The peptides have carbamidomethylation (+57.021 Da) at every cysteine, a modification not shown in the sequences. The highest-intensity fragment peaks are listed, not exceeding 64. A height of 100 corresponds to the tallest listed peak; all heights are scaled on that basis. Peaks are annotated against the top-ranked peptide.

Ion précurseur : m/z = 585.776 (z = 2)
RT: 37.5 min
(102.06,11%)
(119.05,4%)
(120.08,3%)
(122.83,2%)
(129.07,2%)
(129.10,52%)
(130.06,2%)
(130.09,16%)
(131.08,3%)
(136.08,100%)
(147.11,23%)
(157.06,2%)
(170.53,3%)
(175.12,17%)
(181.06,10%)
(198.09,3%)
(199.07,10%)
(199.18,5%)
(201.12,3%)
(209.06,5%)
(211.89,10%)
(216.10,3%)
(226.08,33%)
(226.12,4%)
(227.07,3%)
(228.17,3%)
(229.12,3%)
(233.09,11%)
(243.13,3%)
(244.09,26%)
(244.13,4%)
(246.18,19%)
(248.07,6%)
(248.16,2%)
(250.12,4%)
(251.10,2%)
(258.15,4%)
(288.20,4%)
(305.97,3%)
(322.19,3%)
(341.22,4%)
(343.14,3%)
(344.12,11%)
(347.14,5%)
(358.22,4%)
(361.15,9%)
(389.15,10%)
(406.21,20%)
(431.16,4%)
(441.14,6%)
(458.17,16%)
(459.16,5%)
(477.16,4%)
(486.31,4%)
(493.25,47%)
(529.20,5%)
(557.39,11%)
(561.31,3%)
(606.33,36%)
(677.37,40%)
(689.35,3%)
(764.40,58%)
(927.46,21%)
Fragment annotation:
m/z 147.11: y1
m/z 246.18: y2
m/z 406.21: y3
m/z 493.25: y4
m/z 606.33: y5
m/z 677.37: y6
m/z 764.40: y7
m/z 927.46: y8
m/z 244.09: b2
m/z 129.10: y1-H2O
m/z 130.09: y1-NH3
m/z 228.17: y2-H2O
m/z 226.08: b2-H2O
m/z 227.07: b2-NH3
m/z 389.15: b3-H2O
m/z 477.16: b4-NH3
m/z 102.06: a1
m/z 216.10: a2
m/z 201.12: int. LS
m/z 248.07: int. SC
m/z 347.14: int. SCV
m/z 136.08: imm(Y)
Leading candidate: ENYSALSCVK - 0.99
Formula: C49H79N13O18S | Calculated monoisotopic mass: 1169.5387 Da | Intensity explained: 71% | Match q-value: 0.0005 | Precursor neutral mass: 1169.537 Da | Stretches of unproven order: E1-N2

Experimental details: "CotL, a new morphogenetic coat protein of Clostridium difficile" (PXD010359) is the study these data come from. This sample is of Clostridioides difficile 630 origin. Conditions of this sample: strain: 630; material: spores; extract: total spore proteins, urea 8 M. Peptides were generated by digestion with trypsin. The mass spectrometer used was Q Exactive HF, with HCD as the fragmentation method.